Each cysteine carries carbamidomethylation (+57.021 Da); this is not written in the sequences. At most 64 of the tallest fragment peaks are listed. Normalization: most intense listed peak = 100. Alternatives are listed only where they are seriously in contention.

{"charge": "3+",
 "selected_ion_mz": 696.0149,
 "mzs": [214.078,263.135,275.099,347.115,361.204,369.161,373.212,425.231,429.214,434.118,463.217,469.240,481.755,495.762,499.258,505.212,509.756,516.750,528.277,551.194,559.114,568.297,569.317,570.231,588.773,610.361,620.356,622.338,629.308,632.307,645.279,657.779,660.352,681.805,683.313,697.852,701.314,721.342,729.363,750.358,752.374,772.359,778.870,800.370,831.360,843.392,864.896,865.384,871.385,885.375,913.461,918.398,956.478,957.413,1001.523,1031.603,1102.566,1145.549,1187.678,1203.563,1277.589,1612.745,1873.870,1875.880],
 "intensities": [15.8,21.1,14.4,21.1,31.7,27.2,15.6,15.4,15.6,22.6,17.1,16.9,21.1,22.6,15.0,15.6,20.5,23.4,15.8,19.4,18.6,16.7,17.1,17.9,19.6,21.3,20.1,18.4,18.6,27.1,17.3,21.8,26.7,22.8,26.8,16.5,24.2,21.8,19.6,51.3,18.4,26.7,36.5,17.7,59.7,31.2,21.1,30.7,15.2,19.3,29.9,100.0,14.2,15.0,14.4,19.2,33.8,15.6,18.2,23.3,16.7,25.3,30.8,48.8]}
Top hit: IVPGYGPTAGAAISSHMDVDK (90%)
Modified residues: none
Theoretical neutral mass: 2085.0201 Da
Precursor mass error: +1.3 ppm
Matched intensity: 25%
Bonds covered: 7 of 20
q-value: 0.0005
Protein match: Aldehyde dehydrogenase 1A1 (Aldh1a1, P24549)
Taxon: Mus musculus
Precursor neutral mass: 2085.023 Da
Termini: one end was not made by the enzyme
Order not fixed by the main ion series: I1-V2, P3-Y5, P7-G10, A11-I13, S15-D18, V19-K21
Identified fragments: 918.398 y8 | 831.360 y7 | 750.358 y15++ | 778.870 y16++ | 361.204 y3 | 1873.870 y19 | 913.461 b10 | 569.317 b6-H2O | 469.240 internal-PTAGAA

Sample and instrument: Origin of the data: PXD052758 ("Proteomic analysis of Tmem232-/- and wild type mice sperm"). Sampled organism(s): Mus musculus. Conditions of this sample: material: sperm from caudal epididymis; time: 8 weeks old; multiplexed genotypes: Tmem232 knockout and wild type. enzyme=trypsin. Measurements were performed with timsTOF Pro as the instrument. The software merged each recognised isotope cluster into one peak at charge 1.